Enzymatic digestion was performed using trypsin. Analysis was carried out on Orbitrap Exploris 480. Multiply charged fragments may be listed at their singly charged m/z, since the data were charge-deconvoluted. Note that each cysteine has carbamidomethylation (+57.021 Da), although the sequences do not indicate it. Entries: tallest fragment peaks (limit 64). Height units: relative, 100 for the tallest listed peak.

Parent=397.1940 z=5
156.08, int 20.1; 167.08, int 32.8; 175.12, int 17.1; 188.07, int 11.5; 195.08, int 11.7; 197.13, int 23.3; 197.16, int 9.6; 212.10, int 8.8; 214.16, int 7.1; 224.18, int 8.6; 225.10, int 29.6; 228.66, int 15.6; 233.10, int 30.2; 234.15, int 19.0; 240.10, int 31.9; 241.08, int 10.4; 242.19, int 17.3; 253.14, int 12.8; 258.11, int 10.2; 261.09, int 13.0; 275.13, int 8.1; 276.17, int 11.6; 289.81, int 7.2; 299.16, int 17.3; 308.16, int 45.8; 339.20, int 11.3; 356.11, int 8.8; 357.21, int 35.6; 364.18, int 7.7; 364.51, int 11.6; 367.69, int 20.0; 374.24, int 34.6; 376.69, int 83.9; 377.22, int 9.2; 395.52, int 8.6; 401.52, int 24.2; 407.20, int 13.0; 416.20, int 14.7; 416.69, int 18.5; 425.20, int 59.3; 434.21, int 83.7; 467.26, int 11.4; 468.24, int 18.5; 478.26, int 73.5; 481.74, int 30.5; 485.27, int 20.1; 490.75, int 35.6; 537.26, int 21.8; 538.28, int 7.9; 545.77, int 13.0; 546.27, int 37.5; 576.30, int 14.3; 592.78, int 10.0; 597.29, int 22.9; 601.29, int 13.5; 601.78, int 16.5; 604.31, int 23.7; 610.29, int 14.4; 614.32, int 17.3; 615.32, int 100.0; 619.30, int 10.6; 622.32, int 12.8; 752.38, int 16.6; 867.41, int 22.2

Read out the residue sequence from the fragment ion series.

The precursor ion (m/z 397.1940, charge 5+) has a neutral mass of 1980.934 Da.

The y ions, taken from the C-terminus, build up from water plus a proton (19.018):
y1 175.12: +156.10 = R
y2 276.17: +101.05 = T
y3 377.22: +101.05 = T
y4 478.26: +101.04 = T
y5 615.32: +137.06 = H
y6 752.38: +137.06 = H
y7 867.41: +115.03 = maybe D
How far from the last y ion to MH+? 1114.53 = a stretch of undetermined residues

b series | from N-terminus | start H+ (1.007):
b2 242.19: +241.18 = a gap consistent with K + L/I
b3 357.21: +115.02 = D
b4 485.27: +128.06 = Q
b5 614.32: +129.05 = E

Across the two ladders, b 614.32 to the complement of y 867.41: 501.22 = a stretch of undetermined residues

Result: <241.18>DQE<501.22><115.03>HHTTTR, incomplete where a mass is shown.

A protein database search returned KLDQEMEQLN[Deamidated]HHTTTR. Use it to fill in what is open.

241.18 = KL (calculated 241.179)
501.22 = MEQL (calculated 501.226)
115.03 = N[Deamidated] (calculated 115.027)
Peptide mass: 1980.932 Da (calculated).

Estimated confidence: very strong
Ions assigned: 615.32 (y5+); 376.69 (y6++); 434.21 (y7++); 478.26 (y4+); 425.20 (y7-H2O++); 308.16 (y5++); 546.27 (y9-NH3++); 357.21 (b3+); 490.75 (y8++); 240.10 (internal QE-H2O); 481.74 (y8-H2O++); 233.10 (internal EM-CO); 597.29 (b5-NH3+); 867.41 (y7+); 485.27 (b4+); 367.69 (y6-H2O++); 468.24 (b4-NH3+); 299.16 (y5-H2O++); 242.19 (b2+); 614.32 (b5+); 175.12 (y1+); 752.38 (y6+); 610.29 (y10-H2O++); 545.77 (y9-H2O++); 261.09 (internal EM); 276.17 (y2+); 467.26 (b4-H2O+); 339.20 (b3-H2O+); 619.30 (y10++); 258.11 (internal QE); 377.22 (y3+); 224.18 (b2-H2O+); 275.13 (internal HH); 289.81 (y7+++)